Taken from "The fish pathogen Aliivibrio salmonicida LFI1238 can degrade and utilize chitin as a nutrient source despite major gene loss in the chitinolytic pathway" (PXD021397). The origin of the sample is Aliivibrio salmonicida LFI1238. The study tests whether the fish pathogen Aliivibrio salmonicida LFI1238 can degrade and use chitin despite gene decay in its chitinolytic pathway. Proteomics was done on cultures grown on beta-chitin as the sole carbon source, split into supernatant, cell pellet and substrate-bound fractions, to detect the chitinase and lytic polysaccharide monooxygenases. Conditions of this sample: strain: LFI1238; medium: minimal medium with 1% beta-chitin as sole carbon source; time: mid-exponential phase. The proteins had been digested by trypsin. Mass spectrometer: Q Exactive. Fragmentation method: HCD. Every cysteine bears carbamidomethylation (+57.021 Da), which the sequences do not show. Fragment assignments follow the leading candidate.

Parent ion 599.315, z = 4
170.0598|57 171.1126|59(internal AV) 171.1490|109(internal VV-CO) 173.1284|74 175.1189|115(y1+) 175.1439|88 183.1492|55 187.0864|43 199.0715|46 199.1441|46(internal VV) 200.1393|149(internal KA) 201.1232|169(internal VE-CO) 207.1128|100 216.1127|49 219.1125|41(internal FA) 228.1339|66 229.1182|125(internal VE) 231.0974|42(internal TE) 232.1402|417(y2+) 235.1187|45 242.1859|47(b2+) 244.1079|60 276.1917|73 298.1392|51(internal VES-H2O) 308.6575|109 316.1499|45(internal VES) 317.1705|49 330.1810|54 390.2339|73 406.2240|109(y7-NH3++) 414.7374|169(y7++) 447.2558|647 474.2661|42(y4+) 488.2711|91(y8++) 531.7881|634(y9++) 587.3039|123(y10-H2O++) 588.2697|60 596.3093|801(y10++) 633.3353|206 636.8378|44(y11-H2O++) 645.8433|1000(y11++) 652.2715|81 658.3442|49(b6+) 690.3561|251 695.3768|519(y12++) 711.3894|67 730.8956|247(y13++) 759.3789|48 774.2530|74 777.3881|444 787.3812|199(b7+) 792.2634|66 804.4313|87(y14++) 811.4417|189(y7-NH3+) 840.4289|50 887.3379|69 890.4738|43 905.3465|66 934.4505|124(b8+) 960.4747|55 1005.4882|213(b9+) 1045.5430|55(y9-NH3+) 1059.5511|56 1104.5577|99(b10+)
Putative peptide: LKADTEEFAVVESFPTRIEGR
Conf.: very strong
Modifications: none
Calculated monoisotopic mass: 2393.2227 Da
Protein's organism: Aliivibrio salmonicida
Order taken from the database: L1-K2, A3-E6, P15-R17, I18-E19